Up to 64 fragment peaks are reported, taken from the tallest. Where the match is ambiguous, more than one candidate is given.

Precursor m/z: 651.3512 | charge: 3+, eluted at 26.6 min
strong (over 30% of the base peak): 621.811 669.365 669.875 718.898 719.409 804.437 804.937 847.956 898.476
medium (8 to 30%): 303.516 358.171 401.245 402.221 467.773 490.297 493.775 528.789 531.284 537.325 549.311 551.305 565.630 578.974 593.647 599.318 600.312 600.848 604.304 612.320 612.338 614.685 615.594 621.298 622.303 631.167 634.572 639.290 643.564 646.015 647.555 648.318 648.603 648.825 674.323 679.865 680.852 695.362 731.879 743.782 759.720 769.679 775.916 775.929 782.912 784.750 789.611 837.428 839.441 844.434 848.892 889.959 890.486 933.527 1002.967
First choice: GVTSGNVGYLAHAIHQVTK, probability 90%
Modified residues: none
Error: +2.2 ppm
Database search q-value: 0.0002
Taxon: Mus musculus
Observed mass: 1951.032 Da
Annotated peaks:
ion	m/z
y5+	612.338
y8+	933.527
y12++	669.365
y13++	718.898
y14++	775.929
y15++	804.437
y16++	847.956
y17++	898.476
y17+++	599.318
y9-H2O++	493.775
y16-NH3++	839.441
y17-NH3++	889.959
b17-NH3++	844.434
int. SGNV	358.171
y15++ M+1	804.937

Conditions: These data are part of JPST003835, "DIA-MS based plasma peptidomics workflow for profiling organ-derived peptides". The sample comes from Mus musculus. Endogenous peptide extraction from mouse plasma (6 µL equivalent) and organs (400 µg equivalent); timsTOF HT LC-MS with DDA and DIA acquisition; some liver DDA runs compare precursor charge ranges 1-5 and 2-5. Experimental condition: material: cerebellum; extract: endogenous peptide extract. These peptides were analyzed without prior protease digestion. Instrument of acquisition: timsTOF HT.